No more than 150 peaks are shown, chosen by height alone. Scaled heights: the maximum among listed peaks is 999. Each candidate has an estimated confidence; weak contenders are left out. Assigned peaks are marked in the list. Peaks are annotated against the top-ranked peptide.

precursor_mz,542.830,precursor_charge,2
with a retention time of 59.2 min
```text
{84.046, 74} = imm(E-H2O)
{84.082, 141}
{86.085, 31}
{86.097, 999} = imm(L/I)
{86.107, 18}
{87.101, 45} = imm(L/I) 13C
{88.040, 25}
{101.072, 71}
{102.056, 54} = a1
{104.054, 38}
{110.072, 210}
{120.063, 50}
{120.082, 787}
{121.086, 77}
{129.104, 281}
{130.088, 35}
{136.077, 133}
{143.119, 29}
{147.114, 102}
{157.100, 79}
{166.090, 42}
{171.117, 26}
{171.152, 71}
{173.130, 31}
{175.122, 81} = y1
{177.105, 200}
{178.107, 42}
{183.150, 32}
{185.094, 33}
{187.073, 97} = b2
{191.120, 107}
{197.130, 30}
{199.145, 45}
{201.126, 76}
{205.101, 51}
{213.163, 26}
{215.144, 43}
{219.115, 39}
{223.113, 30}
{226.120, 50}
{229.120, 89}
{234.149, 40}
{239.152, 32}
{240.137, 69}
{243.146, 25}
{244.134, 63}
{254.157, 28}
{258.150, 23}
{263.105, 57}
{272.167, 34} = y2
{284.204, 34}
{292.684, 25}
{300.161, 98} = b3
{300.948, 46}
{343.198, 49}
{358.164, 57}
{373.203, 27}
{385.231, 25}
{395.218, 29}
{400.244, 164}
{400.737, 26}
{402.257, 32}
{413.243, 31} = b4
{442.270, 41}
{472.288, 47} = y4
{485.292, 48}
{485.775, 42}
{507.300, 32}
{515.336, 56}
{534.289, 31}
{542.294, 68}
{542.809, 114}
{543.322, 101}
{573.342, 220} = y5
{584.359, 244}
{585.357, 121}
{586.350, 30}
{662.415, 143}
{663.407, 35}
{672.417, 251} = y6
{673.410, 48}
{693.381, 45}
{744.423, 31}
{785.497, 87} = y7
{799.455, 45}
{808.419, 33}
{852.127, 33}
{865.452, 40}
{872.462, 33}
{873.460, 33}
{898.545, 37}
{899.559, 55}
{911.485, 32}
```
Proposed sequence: EGLIVTLSPR
Match probability: 0.99
Modifications: none
Formula: C48H85N13O15
Matched intensity: 27%
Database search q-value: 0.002
Specificity: one end was not made by the enzyme
Residues whose order the peaks leave open: E1-G2, L7-S8

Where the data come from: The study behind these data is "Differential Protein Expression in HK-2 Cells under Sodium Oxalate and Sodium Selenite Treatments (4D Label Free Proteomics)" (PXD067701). In terms of species, the sample is from Homo sapiens. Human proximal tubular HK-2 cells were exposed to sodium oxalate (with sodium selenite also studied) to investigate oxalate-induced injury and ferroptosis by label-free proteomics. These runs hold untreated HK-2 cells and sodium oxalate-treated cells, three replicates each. Protease: trypsin. How were the spectra acquired? On Q Exactive, using HCD.